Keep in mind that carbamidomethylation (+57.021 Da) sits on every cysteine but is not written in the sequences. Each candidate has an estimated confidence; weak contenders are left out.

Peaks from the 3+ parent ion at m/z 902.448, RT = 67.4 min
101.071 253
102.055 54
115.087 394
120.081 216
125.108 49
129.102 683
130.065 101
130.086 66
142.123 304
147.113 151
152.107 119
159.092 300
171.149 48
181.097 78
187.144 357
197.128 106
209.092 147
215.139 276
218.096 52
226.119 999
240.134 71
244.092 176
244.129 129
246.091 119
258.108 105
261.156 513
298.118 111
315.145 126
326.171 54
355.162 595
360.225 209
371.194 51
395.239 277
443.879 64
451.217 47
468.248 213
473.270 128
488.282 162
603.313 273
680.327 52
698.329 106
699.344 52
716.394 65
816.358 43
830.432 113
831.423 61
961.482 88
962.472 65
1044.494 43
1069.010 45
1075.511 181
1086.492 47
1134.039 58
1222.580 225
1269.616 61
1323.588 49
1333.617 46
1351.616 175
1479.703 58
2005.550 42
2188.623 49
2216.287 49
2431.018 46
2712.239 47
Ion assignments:
* 147.113 = y1
* 261.156 = y2
* 360.225 = y3
* 488.282 = y4
* 603.313 = y5
* 716.394 = y6
* 830.432 = y7
* 961.482 = y8
* 1075.511 = y9
* 1222.580 = y10
* 1351.616 = y11
* 1479.703 = y12
* 1069.010 = y17(2+)
* 215.139 = b2
* 129.102 = y1-H2O
* 130.086 = y1-NH3
* 244.129 = y2-NH3
* 1333.617 = y11-H2O
* 197.128 = b2-H2O
* 187.144 = a2
* 355.162 = int. PQE
* 371.194 = int. QEL
* 468.248 = int. PQEL
* 698.329 = int. PQELTE
* 101.071 = imm Q
* 102.055 = imm E
* 120.081 = imm F
* 159.092 = imm W
Leading candidate: LTPQELTEWQKEFNMNIDQVNK (confident)
PTMs: none; Chemical formula: C119H185N31O39S; Monoisotopic mass: 2704.3167 Da; Share of listed intensity explained: 57%; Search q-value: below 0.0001; Precursor neutral mass: 2704.322 Da

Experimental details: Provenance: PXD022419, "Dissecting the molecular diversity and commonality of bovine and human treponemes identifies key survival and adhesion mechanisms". Experimental condition: material: cell pellet. Cleavage enzyme: trypsin. Recorded on Q Exactive.